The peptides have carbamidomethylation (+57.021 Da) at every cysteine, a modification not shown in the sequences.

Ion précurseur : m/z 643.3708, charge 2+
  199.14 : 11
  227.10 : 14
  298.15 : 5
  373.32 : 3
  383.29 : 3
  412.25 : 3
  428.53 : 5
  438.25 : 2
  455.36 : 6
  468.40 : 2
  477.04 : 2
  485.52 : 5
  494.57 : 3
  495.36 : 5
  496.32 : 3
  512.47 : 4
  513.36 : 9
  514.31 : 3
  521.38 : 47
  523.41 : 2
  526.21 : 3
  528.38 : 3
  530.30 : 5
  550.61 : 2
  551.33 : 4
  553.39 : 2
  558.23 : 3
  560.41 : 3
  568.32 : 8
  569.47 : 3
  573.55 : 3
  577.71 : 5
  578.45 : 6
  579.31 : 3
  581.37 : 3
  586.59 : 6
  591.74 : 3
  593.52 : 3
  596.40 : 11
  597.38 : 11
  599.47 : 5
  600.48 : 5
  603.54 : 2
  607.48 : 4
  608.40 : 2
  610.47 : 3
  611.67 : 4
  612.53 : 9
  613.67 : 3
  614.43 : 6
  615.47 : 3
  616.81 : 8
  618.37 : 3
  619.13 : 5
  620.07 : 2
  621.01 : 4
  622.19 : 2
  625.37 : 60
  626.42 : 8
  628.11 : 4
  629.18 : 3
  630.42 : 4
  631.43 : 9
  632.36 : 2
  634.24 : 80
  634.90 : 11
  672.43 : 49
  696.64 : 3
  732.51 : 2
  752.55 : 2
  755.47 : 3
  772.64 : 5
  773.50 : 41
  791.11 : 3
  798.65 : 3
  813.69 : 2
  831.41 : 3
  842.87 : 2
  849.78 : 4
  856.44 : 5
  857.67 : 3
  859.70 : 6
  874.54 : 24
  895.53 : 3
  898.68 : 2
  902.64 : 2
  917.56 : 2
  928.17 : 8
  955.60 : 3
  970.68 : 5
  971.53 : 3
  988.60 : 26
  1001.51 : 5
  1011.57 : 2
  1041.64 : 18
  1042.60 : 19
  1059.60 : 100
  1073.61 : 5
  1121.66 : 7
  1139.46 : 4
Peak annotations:
y3 373.32
y6 672.43
y7 773.50
y8 874.54
y9 988.60
y10 1059.60
b2 227.10
b4 412.25
b5 513.36
b6 614.43
y7-H2O 755.47
y10-H2O 1041.64
y10-NH3 1042.60
y10-H2O++ 521.38
b5-H2O 495.36
b6-H2O 596.40
b9-H2O 895.53
b11-H2O 1121.66
a2 199.14
precursor-H2O++ 634.24
b5 M+1 514.31
b6 M+1 615.47
Putative IDs: {"IIANTTPSDLLK": "99%"}
Modified residues: none
Bonds covered: 6 of 11
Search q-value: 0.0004
Source protein: Putative ABC transporter ATP-binding protein SAV2684 (SAV2684, Q99QV7)
Position in protein: 225-236
Organism: Staphylococcus aureus

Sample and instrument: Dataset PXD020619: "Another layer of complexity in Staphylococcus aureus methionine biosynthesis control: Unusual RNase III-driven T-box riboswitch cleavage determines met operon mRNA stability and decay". The sample originates from Staphylococcus aureus subsp. aureus str. Newman. The proteins underwent trypsin digestion. Acquired with CID fragmentation. Fragments were measured at unit resolution, so match them within 0.5 m/z.